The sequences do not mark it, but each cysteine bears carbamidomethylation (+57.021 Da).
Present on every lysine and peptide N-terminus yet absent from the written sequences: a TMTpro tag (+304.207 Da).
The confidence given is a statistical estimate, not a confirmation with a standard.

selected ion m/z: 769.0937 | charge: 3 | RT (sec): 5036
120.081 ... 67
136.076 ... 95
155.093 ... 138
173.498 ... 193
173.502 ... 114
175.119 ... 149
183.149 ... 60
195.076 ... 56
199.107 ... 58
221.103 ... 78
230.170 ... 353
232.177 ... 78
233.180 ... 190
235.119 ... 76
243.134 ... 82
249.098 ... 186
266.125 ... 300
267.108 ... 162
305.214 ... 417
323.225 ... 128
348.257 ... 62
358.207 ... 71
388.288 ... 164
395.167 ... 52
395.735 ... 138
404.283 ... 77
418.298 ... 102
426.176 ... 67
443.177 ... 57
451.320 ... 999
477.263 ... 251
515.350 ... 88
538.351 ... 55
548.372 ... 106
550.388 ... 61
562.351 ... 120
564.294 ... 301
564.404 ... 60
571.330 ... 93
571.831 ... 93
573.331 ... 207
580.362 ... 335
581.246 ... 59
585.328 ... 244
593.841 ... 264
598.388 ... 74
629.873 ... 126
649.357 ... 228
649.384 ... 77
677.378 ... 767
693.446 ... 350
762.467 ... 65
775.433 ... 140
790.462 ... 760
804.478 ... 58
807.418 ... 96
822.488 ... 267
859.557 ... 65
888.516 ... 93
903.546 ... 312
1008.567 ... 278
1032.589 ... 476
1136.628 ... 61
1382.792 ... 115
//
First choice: GDSLILEHQWELEK
Assignment confidence: near certain
Mods: only the fixed ones
Molecular formula: C92[13C]14H167N21[15N]4O31
Explained intensity: 63%
Neutral mass: 2304.259 Da
Annotation: y1 451.32, b4 677.38, b5 790.46, b7 1032.59, whole tag 305.21, y3 693.45, y2 580.36, b6 903.55, b3 564.29, int. HQ 266.13, y5 1008.57, y4 822.49, b2 477.26, b8++ 585.33, b9++ 649.36, int. EH-H2O 249.10, int. EH 267.11, y2-H2O 562.35, int. LE 243.13, a4 649.38, a5 762.47, y6 1136.63, int. EHQW 581.25, y4-H2O 804.48, int. EHQ 395.17

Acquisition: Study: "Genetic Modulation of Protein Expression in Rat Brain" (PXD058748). Taxonomy: Rattus norvegicus. Experimental condition: material: whole brain. Proteolysis was carried out with trypsin. Data were collected with HCD fragmentation on Orbitrap Fusion.